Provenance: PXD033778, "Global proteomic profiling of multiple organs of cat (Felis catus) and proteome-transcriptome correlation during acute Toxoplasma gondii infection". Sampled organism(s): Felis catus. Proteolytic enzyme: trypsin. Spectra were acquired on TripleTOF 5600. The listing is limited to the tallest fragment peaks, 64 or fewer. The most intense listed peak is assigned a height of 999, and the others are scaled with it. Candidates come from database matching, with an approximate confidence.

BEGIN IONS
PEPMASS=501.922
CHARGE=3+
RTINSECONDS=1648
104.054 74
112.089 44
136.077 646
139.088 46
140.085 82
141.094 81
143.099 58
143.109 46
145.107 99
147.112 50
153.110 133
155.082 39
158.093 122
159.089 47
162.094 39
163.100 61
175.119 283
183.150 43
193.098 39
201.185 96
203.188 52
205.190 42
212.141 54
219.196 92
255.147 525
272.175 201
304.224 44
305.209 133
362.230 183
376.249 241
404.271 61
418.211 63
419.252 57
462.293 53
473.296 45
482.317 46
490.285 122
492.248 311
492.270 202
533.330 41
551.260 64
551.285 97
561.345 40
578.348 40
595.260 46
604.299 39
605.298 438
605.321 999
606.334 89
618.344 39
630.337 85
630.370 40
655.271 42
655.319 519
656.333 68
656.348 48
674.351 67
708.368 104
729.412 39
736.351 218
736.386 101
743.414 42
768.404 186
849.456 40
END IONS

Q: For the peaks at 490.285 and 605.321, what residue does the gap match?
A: The gap is 115.036, which matches aspartate (D), residue mass 115.027.

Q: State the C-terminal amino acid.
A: That is arginine (R).

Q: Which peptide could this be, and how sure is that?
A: [iTRAQ8plex]-GQDMLYGYPR (0.99)

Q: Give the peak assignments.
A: 605.321 b(3) | 136.077 imm Y | 255.147 y(2)-NH3 | 655.319 y(5) | 492.248 y(4) | 175.119 y(1) | 736.351 b(4) | 272.175 y(2) | 768.404 y(6) | 362.230 b(1) | 158.093 y(1)-NH3 | 490.285 b(2) | 708.368 a(4) | 104.054 imm M | 418.211 y(3)-NH3 | 462.293 a(2) | 849.456 b(5)

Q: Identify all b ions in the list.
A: b1, b2, b3, b4 and b5.

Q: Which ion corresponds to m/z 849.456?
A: m/z 849.456 is assigned as b(5), that is, the first 5 residues (GQDML), charge 1+.